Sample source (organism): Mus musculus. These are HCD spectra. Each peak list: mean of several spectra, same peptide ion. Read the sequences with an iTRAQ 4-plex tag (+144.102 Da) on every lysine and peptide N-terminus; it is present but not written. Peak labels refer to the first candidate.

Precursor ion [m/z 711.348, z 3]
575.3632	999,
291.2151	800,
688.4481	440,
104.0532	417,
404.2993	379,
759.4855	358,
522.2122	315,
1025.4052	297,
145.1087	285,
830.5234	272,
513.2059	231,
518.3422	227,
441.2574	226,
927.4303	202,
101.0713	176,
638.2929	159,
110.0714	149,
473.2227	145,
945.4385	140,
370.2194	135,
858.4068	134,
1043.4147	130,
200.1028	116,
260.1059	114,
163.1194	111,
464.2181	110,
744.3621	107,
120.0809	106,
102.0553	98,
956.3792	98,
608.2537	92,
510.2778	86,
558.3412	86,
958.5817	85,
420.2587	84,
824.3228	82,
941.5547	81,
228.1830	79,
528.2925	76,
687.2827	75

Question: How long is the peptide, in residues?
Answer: The peptide has 18 residues.

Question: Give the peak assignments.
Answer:
- 291.2151: y1 +K
- 404.2993: y2 +L
- 518.3422: y3 +N
- 575.3632: y4 +G
- 688.4481: y5 +L
- 759.4855: y6 +A
- 830.5234: y7 +A
- 958.5817: y8 +Q
- 956.3792: b8
- 1043.4147: b9 +S
- 558.3412: y4-NH3
- 941.5547: y8-NH3
- 370.2194: b3-H3PO4
- 441.2574: b4-H3PO4
- 528.2925: b5-H3PO4
- 608.2537: b5-H2O
- 744.3621: b7-H3PO4
- 858.4068: b8-H3PO4
- 945.4385: b9-H3PO4
- 1025.4052: b9-H2O
- 200.1028: internal QA
- 260.1059: internal MQ
- 101.0713: immonium Q
- 102.0553: immonium E
- 104.0532: immonium M
- 145.1087: intact tag

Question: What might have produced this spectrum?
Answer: VGS[Phospho]ASSENSMQAALGNLK (prob. 0.95)

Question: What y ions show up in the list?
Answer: y1, y2, y3, y4, y5, y6, y7 and y8.

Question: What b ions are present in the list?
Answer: b8 and b9.

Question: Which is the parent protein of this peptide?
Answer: RAS protein activator like-3 (Rasal3, Q8C2K5), residues 185 to 202.

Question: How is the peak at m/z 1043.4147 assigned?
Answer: You are looking at b9 at m/z 1043.4147, which corresponds to the first 9 residues (VGSASSENS), charge 1+.